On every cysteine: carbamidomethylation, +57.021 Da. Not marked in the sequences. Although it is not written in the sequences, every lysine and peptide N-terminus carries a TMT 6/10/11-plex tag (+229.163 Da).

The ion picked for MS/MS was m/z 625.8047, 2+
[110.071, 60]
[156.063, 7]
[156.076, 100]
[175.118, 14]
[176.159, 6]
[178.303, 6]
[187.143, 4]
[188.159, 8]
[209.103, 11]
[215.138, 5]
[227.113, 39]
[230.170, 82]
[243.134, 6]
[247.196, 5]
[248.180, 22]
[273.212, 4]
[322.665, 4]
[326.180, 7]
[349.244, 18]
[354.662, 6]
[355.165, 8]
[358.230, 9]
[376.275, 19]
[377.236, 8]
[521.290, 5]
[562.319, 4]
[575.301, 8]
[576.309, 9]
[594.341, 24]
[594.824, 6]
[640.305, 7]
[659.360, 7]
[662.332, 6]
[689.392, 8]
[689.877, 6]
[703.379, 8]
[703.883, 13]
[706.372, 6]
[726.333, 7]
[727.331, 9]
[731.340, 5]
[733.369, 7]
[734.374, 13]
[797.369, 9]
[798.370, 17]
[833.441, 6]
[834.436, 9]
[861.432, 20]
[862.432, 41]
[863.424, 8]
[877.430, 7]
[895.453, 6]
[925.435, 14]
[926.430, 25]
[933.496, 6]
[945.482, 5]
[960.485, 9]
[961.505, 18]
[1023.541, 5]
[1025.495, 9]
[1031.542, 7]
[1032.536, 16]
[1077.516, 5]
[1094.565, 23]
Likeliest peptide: FM(ox)DSAQVAH
Confidence: 99%
PTMs: oxidation on M2 | Mass error: -1.3 ppm | Backbone bonds with an ion: 7 of 8 | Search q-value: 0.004 | Neutral mass: 1249.595 Da | Cleavage: one end was not made by the enzyme | Order not shown by the fragments: D3-S4
Peak identities: 110.071 imm(H); 156.076 y(1); 209.103 y(2)-H2O; 227.113 y(2); 230.170 tag ion; 326.180 y(3); 349.244 a(1); 355.165 y(7)-H2O 2+; 377.236 b(1); 575.301 b(3)-CH4SO; 662.332 b(4)-CH4SO; 726.333 b(4); 727.331 y(7); 733.369 b(5)-CH4SO; 797.369 b(5); 861.432 b(6)-CH4SO; 925.435 b(6); 1077.516 b(8)-H2O

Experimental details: Species in the dataset: Homo sapiens and Mus musculus. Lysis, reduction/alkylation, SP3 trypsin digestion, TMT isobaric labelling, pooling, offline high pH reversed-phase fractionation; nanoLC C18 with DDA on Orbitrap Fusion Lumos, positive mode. Conditions of this sample: method: TMT isobaric labelling, high pH reversed-phase fractionation, nanoLC-MS/MS DDA; fraction: fraction 10. Enzymatic digestion was performed using trypsin. Fragmentation was carried out by HCD.